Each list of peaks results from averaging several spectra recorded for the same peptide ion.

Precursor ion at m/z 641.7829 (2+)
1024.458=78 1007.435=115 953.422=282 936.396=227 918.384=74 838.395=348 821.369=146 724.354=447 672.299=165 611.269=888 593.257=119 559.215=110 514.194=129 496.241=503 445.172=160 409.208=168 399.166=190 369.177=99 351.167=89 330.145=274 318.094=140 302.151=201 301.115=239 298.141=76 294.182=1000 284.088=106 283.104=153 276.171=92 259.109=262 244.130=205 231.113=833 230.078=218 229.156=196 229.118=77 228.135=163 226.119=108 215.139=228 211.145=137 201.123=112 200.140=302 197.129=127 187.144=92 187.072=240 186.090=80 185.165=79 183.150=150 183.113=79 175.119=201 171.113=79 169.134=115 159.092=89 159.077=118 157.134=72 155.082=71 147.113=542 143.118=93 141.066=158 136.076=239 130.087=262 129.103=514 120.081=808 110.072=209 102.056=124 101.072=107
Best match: E[Glu->pyro-Glu]FADNLDSDFK [secure, 99%]
Explained intensity: 72%
Cleavages seen: 9 of 10
Protein: Small ribosomal subunit protein uS3 (rpsC, P0A7V3)
Residues: 28-38
Protein's organism: Escherichia coli
Assigned peaks: 294.18: y2; 611.27: y5; 231.11: a2; 120.08: imm F; 147.11: y1; 129.10: y1-H2O; 496.24: y4; 724.35: y6; 838.40: y7; 200.14: internal-NL-CO; 953.42: y8; 330.15: b3; 130.09: y1-NH3; 259.11: b2; 187.07: internal-AD; 301.12: internal-ADN; 936.40: y8-NH3; 230.08: internal-DN; 302.15: a3; 409.21: y3; 672.30: b6; 228.14: internal-NL; 445.17: b4; 821.37: y7-NH3; 318.09: internal-DSD; 593.26: y5-H2O; 159.08: internal-AD-CO; 1007.44: y9-NH3; 201.12: internal-LD-CO; 559.22: b5; 276.17: y2-H2O; 1024.46: y9; 229.12: internal-LD

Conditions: The biological material was derived from Escherichia coli. Fragmentation | HCD.